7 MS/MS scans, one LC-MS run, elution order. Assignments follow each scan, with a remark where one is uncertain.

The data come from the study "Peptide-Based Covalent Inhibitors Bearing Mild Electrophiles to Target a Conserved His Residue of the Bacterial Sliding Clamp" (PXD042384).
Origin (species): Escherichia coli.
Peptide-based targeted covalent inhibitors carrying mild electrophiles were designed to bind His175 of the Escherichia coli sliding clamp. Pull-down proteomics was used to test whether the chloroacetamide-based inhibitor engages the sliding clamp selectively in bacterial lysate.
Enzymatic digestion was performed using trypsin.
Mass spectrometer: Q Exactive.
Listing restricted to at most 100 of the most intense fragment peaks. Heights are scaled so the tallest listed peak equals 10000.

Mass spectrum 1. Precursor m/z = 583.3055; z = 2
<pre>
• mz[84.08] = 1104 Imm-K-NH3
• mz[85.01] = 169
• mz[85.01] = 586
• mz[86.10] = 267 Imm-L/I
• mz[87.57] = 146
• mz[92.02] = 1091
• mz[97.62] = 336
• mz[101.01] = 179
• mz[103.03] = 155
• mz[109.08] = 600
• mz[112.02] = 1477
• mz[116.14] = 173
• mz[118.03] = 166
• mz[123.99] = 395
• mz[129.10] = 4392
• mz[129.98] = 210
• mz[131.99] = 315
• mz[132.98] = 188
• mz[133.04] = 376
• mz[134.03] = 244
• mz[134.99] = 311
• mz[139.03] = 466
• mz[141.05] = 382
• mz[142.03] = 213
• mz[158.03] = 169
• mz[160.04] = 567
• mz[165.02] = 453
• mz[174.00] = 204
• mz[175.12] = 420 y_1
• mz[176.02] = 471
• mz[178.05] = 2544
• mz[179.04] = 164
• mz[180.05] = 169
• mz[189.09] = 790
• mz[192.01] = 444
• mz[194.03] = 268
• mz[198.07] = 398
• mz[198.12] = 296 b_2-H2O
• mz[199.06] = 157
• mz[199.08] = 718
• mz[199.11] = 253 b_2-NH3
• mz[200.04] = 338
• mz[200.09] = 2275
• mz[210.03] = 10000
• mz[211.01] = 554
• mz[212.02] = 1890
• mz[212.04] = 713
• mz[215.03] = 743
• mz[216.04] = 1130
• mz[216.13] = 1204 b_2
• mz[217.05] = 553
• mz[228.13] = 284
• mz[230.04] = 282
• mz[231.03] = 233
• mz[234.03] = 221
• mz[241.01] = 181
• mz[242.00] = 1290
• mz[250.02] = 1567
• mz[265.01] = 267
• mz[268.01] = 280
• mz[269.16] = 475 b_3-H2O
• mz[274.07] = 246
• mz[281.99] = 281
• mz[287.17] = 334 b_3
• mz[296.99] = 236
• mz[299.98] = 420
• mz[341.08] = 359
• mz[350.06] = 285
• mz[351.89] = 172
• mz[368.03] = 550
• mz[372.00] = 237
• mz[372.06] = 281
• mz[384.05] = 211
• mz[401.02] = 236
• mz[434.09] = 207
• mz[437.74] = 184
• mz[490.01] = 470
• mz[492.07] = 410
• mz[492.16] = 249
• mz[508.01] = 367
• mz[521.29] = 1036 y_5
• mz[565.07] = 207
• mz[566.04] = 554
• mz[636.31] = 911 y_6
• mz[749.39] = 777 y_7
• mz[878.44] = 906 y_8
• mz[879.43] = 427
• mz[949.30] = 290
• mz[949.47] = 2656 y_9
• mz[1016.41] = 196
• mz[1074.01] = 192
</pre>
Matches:
1. SKAEIDAGFAR via the M+1 peak	99%
Modifications: none; Calculated monoisotopic mass: 1163.5935 Da; Protein match: L-serine dehydratase TdcG (tdcG, P42630); Residues: 201-211

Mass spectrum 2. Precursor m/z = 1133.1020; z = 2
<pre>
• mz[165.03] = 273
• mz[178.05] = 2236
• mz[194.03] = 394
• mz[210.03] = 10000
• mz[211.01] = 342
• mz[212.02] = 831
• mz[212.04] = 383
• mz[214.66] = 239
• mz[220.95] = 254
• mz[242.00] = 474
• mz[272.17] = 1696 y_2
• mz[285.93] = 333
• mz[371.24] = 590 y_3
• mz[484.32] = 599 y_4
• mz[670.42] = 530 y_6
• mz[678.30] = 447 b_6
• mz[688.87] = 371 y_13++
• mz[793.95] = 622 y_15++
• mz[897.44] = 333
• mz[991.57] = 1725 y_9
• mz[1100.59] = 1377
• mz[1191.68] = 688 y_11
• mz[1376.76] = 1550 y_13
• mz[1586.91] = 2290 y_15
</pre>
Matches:
1. LAVC[+57.0215]SM[+15.9949]PIGQSLPSHSVIVPR via the M+1 peak	90%
Modifications: carbamidomethylation on C4 and oxidation on M6; Calculated monoisotopic mass: 2263.1817 Da; Protein match: Beta sliding clamp (dnaN, P0A990); Residues: 177-197

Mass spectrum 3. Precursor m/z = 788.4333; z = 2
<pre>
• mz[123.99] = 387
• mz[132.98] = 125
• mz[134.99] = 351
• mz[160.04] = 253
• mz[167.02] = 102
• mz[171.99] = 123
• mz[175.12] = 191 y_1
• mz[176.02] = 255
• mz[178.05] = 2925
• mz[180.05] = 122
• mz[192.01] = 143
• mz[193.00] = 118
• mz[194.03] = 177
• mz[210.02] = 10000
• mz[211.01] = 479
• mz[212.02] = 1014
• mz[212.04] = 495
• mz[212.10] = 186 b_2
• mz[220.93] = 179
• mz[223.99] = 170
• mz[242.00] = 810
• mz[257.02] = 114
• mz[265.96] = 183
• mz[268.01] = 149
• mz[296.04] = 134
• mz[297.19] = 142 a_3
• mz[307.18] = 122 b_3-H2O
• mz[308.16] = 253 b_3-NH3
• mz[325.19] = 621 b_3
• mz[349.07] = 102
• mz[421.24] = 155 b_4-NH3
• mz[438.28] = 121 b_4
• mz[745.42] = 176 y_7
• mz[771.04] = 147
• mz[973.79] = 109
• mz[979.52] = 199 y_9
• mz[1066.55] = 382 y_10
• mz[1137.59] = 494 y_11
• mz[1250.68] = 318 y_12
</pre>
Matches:
1. NPLLASSFGTGELIR via the M+1 peak	90%
Modifications: none; Calculated monoisotopic mass: 1573.8464 Da; Protein match: Glycerate 3-kinase (glxK, P77364); Residues: 105-119

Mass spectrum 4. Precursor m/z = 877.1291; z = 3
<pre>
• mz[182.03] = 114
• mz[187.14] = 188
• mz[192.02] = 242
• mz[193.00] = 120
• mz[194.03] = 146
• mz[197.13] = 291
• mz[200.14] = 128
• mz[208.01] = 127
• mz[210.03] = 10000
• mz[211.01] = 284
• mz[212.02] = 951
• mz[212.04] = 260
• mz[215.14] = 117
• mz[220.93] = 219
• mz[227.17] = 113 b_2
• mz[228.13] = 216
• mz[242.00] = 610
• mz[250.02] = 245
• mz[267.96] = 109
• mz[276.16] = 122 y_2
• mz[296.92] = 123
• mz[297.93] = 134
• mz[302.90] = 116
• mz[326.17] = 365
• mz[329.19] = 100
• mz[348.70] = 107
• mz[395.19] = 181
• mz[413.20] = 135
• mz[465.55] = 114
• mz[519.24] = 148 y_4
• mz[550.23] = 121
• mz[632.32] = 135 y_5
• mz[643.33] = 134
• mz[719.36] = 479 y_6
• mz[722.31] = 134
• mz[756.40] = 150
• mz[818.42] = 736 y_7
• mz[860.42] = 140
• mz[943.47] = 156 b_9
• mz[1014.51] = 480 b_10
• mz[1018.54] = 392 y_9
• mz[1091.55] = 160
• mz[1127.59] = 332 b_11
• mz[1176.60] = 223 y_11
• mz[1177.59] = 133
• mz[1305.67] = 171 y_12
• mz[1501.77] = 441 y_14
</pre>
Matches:
1. LLTGTDDVQAIPVESASIVSLQDEK via the M+1 peak	99%
Modifications: none; Calculated monoisotopic mass: 2627.3542 Da; Protein match: Galactarate dehydratase (L-threo-forming) (garD, P39829); Residues: 223-247

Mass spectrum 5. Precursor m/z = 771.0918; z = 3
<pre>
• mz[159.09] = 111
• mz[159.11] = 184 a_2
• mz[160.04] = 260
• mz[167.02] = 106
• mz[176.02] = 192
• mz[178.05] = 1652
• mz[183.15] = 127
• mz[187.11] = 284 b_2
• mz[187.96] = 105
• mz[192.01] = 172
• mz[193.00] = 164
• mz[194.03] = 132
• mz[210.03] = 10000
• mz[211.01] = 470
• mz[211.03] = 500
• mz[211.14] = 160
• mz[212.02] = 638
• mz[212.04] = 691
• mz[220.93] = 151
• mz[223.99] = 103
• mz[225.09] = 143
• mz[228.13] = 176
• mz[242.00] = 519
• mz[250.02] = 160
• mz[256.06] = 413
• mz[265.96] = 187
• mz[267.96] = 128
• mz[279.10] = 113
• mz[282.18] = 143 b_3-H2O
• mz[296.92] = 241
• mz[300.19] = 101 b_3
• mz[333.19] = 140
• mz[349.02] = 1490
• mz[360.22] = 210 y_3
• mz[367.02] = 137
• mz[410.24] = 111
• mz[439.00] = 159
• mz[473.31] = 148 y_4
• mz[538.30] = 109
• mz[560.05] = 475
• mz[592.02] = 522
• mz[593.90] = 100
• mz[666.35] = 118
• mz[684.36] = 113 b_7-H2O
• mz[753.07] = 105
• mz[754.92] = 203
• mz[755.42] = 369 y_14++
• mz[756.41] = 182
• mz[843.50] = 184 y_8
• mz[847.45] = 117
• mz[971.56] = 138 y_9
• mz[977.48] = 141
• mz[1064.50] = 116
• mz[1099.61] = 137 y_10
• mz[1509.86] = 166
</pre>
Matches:
1. SVIETATVPLAQ[+0.9840]QQADALLNVK via the M+1 peak	60%
2. SVIETATVPLAQQQADALLNVK via the M+2 peak	20%
3. SVIETATVPLAQQ[+0.9840]QADALLNVK via the M+1 peak	10%
Either deamidation, or the instrument picked a heavier isotope.
Protein match: Oligopeptide transport ATP-binding protein OppD (oppD, P76027); Residues: 2-23

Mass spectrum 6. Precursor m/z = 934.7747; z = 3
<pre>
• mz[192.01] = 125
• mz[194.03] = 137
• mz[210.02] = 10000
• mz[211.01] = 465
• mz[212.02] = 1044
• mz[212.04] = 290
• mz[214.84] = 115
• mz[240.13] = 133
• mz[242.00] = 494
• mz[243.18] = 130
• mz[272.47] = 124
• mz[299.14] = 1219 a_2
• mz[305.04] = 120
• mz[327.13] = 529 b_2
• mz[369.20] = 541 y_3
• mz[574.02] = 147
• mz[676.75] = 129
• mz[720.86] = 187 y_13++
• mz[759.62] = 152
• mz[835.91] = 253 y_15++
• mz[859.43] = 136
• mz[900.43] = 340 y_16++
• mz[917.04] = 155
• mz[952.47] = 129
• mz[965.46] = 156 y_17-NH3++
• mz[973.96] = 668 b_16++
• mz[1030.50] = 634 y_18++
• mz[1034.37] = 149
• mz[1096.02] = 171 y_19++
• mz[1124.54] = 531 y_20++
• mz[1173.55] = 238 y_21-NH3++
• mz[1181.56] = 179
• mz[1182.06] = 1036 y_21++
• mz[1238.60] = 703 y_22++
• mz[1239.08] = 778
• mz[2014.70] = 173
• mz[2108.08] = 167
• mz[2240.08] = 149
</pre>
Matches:
1. YYLN[+0.9840]GMLFETEGEELRTVATDGHR	85%
Modifications: deamidation on N4; Calculated monoisotopic mass: 2801.2967 Da; Protein match: Beta sliding clamp (dnaN, P0A990); Residues: 153-176

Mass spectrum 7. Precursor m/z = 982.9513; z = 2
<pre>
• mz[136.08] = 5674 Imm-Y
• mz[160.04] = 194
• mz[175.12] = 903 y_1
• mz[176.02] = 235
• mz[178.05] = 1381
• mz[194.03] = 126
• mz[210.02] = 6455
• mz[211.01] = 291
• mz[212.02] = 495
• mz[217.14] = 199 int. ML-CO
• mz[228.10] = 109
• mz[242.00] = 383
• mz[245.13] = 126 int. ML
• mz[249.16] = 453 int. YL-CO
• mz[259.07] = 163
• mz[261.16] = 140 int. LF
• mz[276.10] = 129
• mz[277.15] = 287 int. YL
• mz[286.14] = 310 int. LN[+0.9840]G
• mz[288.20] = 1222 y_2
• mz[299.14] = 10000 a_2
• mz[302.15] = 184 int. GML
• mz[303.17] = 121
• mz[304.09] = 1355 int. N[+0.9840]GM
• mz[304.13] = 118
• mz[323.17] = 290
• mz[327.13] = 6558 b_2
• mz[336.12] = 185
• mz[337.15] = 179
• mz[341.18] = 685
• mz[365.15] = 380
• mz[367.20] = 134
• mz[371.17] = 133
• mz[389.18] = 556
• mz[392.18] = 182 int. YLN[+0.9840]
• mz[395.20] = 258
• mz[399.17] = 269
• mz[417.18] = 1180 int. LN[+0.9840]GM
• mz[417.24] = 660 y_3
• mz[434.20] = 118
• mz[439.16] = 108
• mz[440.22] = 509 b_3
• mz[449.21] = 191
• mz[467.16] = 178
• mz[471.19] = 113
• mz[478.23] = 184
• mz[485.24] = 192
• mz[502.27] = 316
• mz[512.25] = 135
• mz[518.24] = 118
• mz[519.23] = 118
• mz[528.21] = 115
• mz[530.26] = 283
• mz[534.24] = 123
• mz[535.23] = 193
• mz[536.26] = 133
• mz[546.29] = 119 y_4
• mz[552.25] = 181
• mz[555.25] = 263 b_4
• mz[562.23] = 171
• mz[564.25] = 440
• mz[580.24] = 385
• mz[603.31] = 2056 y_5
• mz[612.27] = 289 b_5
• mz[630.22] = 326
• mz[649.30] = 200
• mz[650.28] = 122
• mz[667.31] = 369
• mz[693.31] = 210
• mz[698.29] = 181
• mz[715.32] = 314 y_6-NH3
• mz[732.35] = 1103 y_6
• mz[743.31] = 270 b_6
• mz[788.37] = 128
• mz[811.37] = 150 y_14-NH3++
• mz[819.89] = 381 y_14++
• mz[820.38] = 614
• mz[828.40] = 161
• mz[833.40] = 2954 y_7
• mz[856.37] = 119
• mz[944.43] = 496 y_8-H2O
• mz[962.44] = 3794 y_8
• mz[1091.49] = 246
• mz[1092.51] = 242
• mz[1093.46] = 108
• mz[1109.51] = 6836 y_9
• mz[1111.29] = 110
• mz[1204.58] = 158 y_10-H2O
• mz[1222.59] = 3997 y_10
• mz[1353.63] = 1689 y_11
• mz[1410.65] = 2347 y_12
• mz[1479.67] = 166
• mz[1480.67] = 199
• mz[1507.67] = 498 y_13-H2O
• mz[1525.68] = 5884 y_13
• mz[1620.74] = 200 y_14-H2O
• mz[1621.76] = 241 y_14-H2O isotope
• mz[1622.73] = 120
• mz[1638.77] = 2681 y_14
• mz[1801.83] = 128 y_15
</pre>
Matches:
1. YYLN[+0.9840]GMLFETEGEELR	99%
Modifications: deamidation on N4; Calculated monoisotopic mass: 1963.8873 Da; Protein match: Beta sliding clamp (dnaN, P0A990); Residues: 153-168